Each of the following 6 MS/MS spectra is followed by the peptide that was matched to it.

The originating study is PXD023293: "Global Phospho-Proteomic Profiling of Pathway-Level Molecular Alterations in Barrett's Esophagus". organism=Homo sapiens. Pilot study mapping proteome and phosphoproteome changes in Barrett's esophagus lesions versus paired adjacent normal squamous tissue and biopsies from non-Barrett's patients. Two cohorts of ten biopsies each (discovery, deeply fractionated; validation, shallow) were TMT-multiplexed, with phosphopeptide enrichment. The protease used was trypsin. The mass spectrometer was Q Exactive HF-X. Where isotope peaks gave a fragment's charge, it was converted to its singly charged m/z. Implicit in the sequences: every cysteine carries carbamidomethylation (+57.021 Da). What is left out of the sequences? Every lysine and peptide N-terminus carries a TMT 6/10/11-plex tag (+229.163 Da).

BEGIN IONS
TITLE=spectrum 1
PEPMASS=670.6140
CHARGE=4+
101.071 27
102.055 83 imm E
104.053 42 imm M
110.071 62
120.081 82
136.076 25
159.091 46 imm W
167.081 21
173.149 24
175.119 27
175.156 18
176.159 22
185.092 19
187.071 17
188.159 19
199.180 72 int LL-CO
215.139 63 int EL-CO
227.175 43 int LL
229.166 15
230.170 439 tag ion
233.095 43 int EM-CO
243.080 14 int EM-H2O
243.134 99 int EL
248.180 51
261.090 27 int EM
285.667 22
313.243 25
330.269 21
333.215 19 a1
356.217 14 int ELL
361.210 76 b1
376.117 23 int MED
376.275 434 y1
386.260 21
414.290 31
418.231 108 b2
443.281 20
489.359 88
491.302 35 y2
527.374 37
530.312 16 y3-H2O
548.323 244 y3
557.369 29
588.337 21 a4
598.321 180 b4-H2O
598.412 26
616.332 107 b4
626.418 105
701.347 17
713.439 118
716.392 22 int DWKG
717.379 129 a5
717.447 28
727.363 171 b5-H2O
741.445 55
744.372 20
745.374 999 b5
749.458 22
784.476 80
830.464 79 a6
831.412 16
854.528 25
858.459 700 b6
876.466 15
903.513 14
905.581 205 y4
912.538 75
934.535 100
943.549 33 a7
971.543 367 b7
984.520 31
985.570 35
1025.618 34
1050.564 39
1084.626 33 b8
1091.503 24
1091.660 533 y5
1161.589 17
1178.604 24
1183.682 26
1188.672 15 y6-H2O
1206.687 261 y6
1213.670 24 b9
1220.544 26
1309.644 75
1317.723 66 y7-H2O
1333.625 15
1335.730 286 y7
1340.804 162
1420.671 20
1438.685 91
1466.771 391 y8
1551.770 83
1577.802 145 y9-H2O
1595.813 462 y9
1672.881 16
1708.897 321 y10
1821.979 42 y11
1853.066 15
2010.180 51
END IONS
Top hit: MGPTELLIEMEDWKGDK, almost certain, 99%
Calculated mass: 2678.4268 Da
Source protein: Fibrinogen beta chain (FGB, P02675)

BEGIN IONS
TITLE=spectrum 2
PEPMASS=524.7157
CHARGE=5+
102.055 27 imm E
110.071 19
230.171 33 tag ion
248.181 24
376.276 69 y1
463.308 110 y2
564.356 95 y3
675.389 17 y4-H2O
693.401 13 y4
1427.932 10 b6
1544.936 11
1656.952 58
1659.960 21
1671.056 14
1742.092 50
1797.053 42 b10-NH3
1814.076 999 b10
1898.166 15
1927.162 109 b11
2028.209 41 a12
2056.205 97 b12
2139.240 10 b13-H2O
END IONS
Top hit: KRPETKPSSDLETSK, highly likely, 90%
Calculated mass: 2618.5415 Da
Source protein: Protein FAM114A2 (FAM114A2, Q9NRY5)

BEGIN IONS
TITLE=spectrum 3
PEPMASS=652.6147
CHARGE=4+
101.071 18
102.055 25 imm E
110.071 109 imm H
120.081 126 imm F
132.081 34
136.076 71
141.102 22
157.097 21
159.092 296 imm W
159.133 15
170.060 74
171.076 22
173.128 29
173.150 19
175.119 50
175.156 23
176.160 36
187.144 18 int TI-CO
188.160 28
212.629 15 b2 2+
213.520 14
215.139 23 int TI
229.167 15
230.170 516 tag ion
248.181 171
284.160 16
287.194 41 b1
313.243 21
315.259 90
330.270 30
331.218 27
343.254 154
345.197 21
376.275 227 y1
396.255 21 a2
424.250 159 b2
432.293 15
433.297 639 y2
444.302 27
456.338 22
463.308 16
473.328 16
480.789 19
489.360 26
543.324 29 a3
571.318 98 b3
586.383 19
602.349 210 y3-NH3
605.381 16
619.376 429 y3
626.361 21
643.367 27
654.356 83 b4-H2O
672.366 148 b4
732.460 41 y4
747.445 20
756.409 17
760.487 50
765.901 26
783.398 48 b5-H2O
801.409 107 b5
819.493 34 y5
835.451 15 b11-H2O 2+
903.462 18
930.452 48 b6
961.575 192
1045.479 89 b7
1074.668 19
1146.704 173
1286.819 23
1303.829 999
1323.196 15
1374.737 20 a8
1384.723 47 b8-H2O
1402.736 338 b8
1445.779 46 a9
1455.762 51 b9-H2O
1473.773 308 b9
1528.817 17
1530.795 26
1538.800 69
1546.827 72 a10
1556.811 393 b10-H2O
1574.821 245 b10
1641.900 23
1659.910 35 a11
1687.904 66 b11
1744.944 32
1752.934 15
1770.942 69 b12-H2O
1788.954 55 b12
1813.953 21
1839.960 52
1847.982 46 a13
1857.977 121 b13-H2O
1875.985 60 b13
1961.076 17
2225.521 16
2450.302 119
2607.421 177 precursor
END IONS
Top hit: GHFTEEDKATITSLWGK, almost certain, 99%
Calculated mass: 2606.4313 Da

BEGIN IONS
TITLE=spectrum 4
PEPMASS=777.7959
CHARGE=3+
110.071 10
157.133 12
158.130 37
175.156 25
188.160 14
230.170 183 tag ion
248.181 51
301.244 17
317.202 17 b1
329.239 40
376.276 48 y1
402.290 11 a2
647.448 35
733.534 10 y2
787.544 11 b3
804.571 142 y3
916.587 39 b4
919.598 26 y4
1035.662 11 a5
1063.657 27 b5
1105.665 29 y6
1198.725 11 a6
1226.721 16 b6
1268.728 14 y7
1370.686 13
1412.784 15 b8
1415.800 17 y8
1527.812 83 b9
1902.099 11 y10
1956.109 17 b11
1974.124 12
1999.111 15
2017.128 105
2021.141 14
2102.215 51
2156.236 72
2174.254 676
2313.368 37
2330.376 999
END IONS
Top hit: SLKEFYGEDAKK, almost certain, 99%
Calculated mass: 2330.3657 Da
Source protein: Aldehyde dehydrogenase, dimeric NADP-preferring (ALDH3A1, P30838)

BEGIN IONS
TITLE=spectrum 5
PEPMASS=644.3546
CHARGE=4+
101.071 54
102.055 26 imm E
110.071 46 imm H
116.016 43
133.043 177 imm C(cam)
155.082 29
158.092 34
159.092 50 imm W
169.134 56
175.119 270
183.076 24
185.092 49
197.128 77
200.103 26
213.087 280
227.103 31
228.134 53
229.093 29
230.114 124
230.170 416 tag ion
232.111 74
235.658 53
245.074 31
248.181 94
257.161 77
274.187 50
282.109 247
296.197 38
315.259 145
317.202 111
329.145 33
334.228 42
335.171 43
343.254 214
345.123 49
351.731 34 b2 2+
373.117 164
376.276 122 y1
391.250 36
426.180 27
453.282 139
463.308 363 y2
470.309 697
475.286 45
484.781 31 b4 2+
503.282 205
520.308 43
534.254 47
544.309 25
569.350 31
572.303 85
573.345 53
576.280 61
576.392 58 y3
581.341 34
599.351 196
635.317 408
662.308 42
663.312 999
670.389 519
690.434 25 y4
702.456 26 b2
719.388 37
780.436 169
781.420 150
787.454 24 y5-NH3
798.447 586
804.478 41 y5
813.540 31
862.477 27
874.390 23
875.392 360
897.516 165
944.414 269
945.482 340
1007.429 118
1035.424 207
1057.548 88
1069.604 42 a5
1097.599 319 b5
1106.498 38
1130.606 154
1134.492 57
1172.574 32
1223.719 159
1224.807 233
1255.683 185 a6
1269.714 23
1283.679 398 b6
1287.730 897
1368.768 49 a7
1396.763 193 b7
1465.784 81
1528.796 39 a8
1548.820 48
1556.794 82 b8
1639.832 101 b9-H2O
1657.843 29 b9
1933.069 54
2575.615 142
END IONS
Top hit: KDHEEWICTINNISK, highly likely, 90%
Calculated mass: 2573.3880 Da
Source protein: DCC-interacting protein 13-alpha (APPL1, Q9UKG1)

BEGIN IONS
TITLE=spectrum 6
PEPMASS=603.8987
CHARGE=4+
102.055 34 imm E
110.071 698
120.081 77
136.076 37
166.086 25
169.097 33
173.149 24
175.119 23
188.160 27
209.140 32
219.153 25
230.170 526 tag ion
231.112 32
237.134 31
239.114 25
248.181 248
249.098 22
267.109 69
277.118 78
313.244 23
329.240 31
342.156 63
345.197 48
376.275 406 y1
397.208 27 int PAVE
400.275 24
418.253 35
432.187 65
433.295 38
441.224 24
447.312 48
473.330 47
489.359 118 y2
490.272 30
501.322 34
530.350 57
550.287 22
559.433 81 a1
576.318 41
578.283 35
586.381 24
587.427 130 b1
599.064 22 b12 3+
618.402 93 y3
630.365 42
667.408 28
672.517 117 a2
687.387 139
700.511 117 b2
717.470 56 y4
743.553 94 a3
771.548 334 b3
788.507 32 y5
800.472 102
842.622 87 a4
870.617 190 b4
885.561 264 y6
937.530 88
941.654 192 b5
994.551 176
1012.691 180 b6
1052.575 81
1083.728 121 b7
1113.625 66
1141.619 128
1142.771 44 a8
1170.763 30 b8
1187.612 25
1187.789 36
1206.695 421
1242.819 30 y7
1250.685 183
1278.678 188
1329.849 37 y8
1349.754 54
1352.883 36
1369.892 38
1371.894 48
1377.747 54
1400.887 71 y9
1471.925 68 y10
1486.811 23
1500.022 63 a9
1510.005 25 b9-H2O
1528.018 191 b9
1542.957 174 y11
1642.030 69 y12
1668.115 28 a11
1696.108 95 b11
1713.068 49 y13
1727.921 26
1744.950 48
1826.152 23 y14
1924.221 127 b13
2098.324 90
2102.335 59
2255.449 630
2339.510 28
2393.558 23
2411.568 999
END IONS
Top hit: KIAVAAASKPAVEIK, almost certain, 99%
Calculated mass: 2411.5651 Da
Source protein: Cellular retinoic acid-binding protein 2 (CRABP2, P29373)